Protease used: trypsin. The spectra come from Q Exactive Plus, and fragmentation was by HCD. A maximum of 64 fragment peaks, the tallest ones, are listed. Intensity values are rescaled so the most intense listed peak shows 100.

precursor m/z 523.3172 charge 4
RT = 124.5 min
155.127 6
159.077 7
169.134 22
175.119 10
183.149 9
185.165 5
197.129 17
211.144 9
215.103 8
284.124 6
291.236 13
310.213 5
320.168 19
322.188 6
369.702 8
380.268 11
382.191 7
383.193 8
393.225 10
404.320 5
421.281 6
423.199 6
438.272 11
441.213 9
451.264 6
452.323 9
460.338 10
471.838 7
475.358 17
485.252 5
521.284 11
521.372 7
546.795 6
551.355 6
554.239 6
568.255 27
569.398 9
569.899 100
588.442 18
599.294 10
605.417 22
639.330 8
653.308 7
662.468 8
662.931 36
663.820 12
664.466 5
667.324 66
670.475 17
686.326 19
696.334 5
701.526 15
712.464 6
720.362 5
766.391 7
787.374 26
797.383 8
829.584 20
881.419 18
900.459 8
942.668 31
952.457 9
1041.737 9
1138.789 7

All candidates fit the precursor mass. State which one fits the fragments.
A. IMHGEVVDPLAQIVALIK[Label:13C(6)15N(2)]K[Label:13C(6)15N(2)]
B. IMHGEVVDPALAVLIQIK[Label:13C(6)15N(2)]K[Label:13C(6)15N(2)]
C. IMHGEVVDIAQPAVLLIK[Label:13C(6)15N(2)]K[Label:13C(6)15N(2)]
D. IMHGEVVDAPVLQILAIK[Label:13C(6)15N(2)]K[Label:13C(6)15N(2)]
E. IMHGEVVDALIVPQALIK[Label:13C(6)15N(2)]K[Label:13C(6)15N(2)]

Choose D, IMHGEVVDAPVLQILAIK[Label:13C(6)15N(2)]K[Label:13C(6)15N(2)].

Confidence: 99%
Labelled peaks:
155.127,y1
169.134,int PV-CO
197.129,int PV
215.103,int VD
284.124,int DAP
291.236,y2
310.213,int PVL
380.268,y10 3+
382.191,b3
383.193,int VDAP
404.320,y3
423.199,int HGEV
438.272,int PVLQ
441.213,b8 2+
471.838,y8 2+
475.358,y4
521.372,y9 2+
551.355,y15 3+
568.255,b5
569.899,y10 2+
588.442,y5
605.417,y11 2+
639.330,a6
662.931,y12 2+
667.324,b6
701.526,y6
712.464,y13 2+
766.391,b7
829.584,y7
881.419,b8
942.668,y8
952.457,b9
1041.737,y9
1138.789,y10